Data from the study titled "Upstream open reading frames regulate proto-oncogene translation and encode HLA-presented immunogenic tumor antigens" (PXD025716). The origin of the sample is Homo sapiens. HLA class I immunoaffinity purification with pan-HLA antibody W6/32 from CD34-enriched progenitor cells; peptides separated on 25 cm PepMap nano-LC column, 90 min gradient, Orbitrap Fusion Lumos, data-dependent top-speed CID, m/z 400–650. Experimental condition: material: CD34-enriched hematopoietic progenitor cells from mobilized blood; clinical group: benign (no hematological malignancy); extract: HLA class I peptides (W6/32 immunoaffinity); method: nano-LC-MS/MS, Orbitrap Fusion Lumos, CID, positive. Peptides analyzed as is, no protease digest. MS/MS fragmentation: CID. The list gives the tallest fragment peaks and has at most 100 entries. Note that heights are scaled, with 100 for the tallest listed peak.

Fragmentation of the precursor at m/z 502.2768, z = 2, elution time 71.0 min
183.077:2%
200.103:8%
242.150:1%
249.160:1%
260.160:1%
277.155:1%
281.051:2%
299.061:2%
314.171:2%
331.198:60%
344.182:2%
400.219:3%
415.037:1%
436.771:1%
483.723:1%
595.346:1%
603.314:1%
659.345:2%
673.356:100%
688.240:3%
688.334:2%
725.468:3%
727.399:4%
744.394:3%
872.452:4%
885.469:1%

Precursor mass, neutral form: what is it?
Evaluating 2 × (m/z − 1.00728) gives 1002.539 Da.

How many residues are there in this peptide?
It contains 9 residues.

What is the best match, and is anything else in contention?
#1 LYPEGLAQL | 99%

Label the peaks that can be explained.
y2 at 260.160, y3 at 331.198, y7 at 727.399, b2 at 277.155, b6 at 673.356, b7 at 744.394, b8 at 872.452, y2-H2O at 242.150, y3-NH3 at 314.171, a2 at 249.160, int. AQ at 200.103

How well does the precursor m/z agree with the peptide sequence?
Taking 502.2766 as the calculated m/z, the error equals +0.4 ppm.

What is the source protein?
V-type proton ATPase subunit d 1 (ATP6V0D1, P61421), residues 247 to 255.

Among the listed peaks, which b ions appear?
b2, b6, b7 and b8.